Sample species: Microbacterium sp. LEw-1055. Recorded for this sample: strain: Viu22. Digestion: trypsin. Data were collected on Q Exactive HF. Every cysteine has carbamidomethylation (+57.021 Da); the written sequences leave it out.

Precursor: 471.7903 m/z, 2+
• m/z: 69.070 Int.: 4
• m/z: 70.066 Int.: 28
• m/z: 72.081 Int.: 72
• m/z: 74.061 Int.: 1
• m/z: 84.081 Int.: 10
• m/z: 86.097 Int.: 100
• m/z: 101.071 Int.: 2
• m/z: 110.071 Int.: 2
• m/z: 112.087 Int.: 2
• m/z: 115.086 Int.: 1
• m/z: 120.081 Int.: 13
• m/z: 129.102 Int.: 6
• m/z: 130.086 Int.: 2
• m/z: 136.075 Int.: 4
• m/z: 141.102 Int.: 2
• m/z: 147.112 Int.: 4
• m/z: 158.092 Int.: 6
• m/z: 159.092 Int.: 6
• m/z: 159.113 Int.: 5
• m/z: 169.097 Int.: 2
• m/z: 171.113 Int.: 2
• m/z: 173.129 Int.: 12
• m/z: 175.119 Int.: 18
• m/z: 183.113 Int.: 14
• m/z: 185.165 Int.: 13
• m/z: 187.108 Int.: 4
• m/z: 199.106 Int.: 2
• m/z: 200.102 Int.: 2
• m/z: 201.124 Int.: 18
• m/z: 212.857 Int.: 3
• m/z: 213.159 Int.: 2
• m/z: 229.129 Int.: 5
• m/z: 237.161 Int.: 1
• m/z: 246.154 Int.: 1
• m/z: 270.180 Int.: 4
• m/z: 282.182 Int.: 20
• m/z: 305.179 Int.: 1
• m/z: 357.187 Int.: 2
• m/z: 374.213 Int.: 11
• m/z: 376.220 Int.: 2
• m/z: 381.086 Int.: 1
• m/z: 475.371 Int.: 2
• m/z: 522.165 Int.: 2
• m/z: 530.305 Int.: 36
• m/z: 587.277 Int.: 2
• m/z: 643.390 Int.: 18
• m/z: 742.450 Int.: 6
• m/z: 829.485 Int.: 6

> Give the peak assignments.
175.119 -> y1, 246.154 -> y2, 374.213 -> y4, 530.305 -> y6, 643.390 -> y7, 742.450 -> y8, 829.485 -> y9, 201.124 -> b2, 158.092 -> y1-NH3, 229.129 -> y2-NH3, 357.187 -> y4-NH3, 183.113 -> b2-H2O, 282.182 -> b3-H2O, 173.129 -> a2, 159.113 -> int. SV-CO, 169.097 -> int. SV-H2O, 171.113 -> int. IG, 185.165 -> int. VI-CO, 187.108 -> int. SV, 200.102 -> int. GAA, 213.159 -> int. VI, 270.180 -> int. VIG, 72.081 -> immonium V, 86.097 -> immonium L/I, 112.087 -> immonium R-NH3

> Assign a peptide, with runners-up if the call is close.
ISVIGVGAAR, very strong, 99%

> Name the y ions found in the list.
y1, y2, y4, y6, y7, y8 and y9.